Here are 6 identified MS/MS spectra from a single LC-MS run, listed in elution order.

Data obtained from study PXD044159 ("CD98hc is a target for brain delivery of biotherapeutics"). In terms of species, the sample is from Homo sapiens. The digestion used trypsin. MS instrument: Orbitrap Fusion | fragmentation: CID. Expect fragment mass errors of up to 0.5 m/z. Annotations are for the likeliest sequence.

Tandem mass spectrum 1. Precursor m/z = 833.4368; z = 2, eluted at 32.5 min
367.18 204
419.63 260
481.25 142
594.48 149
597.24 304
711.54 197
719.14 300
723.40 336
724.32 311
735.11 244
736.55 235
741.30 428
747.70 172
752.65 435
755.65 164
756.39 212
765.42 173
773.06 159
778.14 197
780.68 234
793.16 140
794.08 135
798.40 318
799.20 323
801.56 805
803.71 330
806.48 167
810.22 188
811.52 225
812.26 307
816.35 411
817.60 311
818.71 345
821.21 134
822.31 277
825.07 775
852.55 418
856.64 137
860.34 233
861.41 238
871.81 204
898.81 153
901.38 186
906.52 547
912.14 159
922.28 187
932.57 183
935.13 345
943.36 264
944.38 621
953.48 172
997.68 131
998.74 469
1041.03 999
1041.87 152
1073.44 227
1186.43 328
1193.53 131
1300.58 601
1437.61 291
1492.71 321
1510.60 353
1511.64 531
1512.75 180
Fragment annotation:
mz,ion
806.48,y7
943.36,y8 +H
367.18,b1 +[TMT6plex]-H
481.25,b2 +N
594.48,b3 +L
723.40,b4 +E
860.34,b5 +H
Call: [TMT6plex]-HNLEHAFNVAER [90%]
Modifications: a TMT 6/10/11-plex tag on the N-terminus
Error: +0.3 ppm
Share of listed intensity explained: 8%
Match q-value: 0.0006
Residues the ladder does not order: A6-R12

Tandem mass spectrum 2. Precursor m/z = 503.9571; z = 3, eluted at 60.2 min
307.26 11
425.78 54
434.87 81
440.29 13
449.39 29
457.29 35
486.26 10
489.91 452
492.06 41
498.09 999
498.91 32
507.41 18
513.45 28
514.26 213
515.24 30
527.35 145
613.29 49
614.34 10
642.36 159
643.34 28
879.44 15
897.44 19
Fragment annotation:
mz,ion
434.87,y7²⁺
514.26,b3 +[TMT6plex]-GAR
642.36,b4 +Q
Call: [TMT6plex]-GARQPQQPRSR [90%]
Modifications: a TMT 6/10/11-plex tag on the N-terminus
Error: +0.5 ppm
Share of listed intensity explained: 18%
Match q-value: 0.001
Residues the ladder does not order: G1-R3, P5-R11

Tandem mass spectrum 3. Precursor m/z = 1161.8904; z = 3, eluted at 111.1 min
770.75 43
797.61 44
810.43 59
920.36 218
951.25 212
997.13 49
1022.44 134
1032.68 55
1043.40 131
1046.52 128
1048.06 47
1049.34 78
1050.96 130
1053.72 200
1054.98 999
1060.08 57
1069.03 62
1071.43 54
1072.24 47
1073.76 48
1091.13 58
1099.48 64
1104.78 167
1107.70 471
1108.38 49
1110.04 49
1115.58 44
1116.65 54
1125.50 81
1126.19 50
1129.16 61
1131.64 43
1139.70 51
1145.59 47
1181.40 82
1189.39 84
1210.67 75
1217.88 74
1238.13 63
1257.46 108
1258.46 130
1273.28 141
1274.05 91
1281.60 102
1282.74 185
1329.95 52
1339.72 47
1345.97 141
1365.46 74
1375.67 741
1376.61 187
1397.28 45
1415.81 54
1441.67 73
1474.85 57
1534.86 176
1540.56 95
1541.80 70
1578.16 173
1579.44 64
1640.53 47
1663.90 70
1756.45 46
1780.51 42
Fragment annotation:
mz,ion
1375.67,y11
1282.74,y20²⁺
1534.86,y24²⁺
1578.16,y25²⁺ +S
920.36,b6
1054.98,b15²⁺
1181.40,b18²⁺ +PVG
1281.60,b20²⁺ +SL
1104.78,y8-H2O
1376.61,y11 iso1
Call: [TMT6plex]-VSPYEDEPC[Carbamidomethyl]RPC[Carbamidomethyl]NC[Carbamidomethyl]DPVGSLSSVC[Carbamidomethyl]IK[TMT6plex] [90%]
Modifications: a TMT 6/10/11-plex tag on the N-terminus, carbamidomethylation on C9, carbamidomethylation on C12, carbamidomethylation on C14, carbamidomethylation on C24 and a TMT 6/10/11-plex tag on K26
Error: +4.3 ppm
Share of listed intensity explained: 41%
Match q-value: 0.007
Residues the ladder does not order: P3-D6, E7-D15, P16-G18, S19-L20, S21-K26

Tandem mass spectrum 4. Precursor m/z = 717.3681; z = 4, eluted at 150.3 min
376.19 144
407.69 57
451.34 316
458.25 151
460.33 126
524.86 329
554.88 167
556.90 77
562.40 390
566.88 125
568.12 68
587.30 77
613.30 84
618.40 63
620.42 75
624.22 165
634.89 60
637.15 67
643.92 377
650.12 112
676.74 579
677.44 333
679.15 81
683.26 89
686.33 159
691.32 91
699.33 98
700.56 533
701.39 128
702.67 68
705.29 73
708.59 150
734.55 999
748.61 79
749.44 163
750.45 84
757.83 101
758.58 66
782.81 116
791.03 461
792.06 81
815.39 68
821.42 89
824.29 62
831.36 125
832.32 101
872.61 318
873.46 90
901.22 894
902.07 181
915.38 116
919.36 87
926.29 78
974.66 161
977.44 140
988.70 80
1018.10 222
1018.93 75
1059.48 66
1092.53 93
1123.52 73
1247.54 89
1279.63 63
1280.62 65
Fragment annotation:
mz,ion
554.88,y9²⁺
676.74,y11²⁺ +PF
734.55,y12²⁺ +D
791.03,y13²⁺ +L
872.61,y14²⁺ +Y
901.22,y15²⁺ +G
974.66,y16²⁺ +F
650.12,y16³⁺
1018.10,y17²⁺ +S
679.15,y17³⁺
618.40,b4
919.36,b7 +TLS
1123.52,b9 +FG
562.40,b9²⁺
700.56,b11²⁺ +YL
757.83,b12²⁺ +D
977.44,b16²⁺
691.32,b11-H2O²⁺ or a5
Call: [TMT6plex]-STEATLSFGYLDPFPPEERPEVR [90%]
Modifications: a TMT 6/10/11-plex tag on the N-terminus
Error: +1.6 ppm
Share of listed intensity explained: 50%
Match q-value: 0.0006
Residues the ladder does not order: S1-A4, T5-L6, P13-F14, E17-R23

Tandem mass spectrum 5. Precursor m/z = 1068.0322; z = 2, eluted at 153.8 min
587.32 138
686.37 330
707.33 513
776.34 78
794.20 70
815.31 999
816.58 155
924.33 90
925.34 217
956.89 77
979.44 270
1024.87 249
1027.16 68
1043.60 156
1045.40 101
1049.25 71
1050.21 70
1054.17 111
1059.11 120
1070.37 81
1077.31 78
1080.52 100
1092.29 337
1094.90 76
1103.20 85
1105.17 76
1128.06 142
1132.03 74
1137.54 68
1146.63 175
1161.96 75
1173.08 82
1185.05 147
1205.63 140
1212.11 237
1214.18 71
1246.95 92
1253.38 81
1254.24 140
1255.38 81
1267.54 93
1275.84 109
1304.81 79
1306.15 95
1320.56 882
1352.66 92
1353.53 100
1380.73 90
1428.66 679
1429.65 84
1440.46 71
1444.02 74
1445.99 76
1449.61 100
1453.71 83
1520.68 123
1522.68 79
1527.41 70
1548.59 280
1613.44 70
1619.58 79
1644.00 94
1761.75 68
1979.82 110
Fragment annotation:
mz,ion
587.32,y5
686.37,y6 +V
815.31,y7 +E
1043.60,y9 +LD
1428.66,y13
1761.75,y16 +MSD
925.34,y17²⁺ +S
707.33,b5
794.20,b6 +S
979.44,b8 +AN
1092.29,b9 +I
1205.63,b10 +L
1320.56,b11 +D
1449.61,b12 +E
1548.59,b13 +V
776.34,b6-H2O
1520.68,a13
1059.11,parent-H2O²⁺
1429.65,y13 iso1
Call: [TMT6plex]-GSMSDSANILDEVPFPAR [99%]
Modifications: a TMT 6/10/11-plex tag on the N-terminus
Error: -3.2 ppm
Share of listed intensity explained: 56%
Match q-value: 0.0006
Residues the ladder does not order: M3-D5, A7-N8, P14-R18

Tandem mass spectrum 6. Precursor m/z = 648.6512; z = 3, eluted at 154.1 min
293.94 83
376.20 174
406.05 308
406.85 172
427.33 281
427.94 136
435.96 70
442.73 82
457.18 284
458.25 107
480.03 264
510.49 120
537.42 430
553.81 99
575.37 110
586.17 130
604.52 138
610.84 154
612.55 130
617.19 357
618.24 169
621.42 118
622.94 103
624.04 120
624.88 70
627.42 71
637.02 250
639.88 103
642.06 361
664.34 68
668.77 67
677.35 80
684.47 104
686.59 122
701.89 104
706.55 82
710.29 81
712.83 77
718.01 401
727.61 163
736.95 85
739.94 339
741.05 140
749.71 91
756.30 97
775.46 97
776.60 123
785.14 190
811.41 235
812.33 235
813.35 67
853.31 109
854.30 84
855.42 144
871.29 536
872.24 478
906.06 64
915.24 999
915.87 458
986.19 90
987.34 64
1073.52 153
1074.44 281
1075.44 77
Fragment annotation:
mz,ion
677.35,y7
871.29,y9 +PP
457.18,b3 +[TMT6plex]-GAV
811.41,b6 +PWA
1073.52,b8 +FD
537.42,b8²⁺
706.55,b12²⁺
915.24,b16²⁺
853.31,y9-H2O
906.06,b16-H2O²⁺
458.25,b3 iso1
Call: [TMT6plex]-GAVPWAFDPPGSDTNSP [90%]
Modifications: a TMT 6/10/11-plex tag on the N-terminus
Error: +2.8 ppm
Share of listed intensity explained: 27%
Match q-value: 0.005
Residues the ladder does not order: G1-V3, P4-A6, F7-D8, G11-S12, D13-S16